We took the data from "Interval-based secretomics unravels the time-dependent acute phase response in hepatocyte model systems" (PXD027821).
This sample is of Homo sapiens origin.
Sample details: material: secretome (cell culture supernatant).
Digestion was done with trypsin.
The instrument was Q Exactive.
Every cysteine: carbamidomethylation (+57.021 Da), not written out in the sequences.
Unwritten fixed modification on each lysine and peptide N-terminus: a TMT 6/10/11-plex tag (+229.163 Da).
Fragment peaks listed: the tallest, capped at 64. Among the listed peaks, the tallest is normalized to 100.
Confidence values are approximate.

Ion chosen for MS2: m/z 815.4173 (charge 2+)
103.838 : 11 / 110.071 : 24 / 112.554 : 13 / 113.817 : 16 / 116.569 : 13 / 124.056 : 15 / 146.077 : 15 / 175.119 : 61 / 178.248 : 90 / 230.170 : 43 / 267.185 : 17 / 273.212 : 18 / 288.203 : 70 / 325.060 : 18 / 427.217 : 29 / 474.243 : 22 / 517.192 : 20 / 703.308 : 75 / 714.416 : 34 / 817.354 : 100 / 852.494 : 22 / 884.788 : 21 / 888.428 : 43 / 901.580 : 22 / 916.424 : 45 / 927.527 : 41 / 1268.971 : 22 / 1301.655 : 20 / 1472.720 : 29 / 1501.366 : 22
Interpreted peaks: 175.119 = y1, 230.170 = whole tag, 288.203 = y2, 427.217 = internal PSIE, 474.243 = b2, 703.308 = b4, 714.416 = y6, 817.354 = b5, 888.428 = a6, 916.424 = b6, 927.527 = y8
Best hit: DENDNVPSIEIR [0.99]
Mods: only the fixed ones; Molecular formula: C65[13C]4H113N18[15N]O26; Explained intensity: 57%; Protein match: Protocadherin-7 (PCDH7, O60245); Protein positions: 407-418; Taxon: Homo sapiens; Precursor neutral mass: 1628.820 Da; Order taken from the database: D1-E2, N3-D4, P7-E10